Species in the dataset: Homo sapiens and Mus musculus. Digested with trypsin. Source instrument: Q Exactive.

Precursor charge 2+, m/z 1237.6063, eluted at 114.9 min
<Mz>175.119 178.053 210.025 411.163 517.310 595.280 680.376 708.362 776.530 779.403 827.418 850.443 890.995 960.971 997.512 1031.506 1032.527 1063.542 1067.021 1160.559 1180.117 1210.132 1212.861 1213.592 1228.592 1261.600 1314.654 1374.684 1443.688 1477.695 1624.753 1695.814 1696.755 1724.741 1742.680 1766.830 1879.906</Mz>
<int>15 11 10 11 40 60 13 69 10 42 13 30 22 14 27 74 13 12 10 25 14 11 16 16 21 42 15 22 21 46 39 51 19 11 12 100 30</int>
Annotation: 175.119 = y1 +R, 517.310 = y5, 1031.506 = y11, 1160.559 = y12 +E, 1261.600 = y13 +T, 1374.684 = y14 +L, 1477.695 = y15 +C, 1624.753 = y16 +F, 1695.814 = y17 +A, 1766.830 = y18 +A, 1879.906 = y19 +I, 595.280 = b6, 708.362 = b7 +I, 779.403 = b8 +A, 850.443 = b9 +A, 997.512 = b10 +F, 1213.592 = b12 +CL, 1314.654 = b13 +T, 1443.688 = b14 +E, 680.376 = a7, 1228.592 = parent-H2O(2+), 411.163 = int. SGEH
Ranked matches:
#1 LASGEHIAAFCLTEPASGSDAASIR 90%
Modifications: none | Monoisotopic mass: 2473.1907 Da | Precursor mass error: +3.0 ppm | Cleavages seen: 11 of 24 | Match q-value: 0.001 | Protein match: Complex I assembly factor ACAD9, mitochondrial (ACAD9, Q9H845) | Residues: 169-193 | Observed mass: 2473.198 Da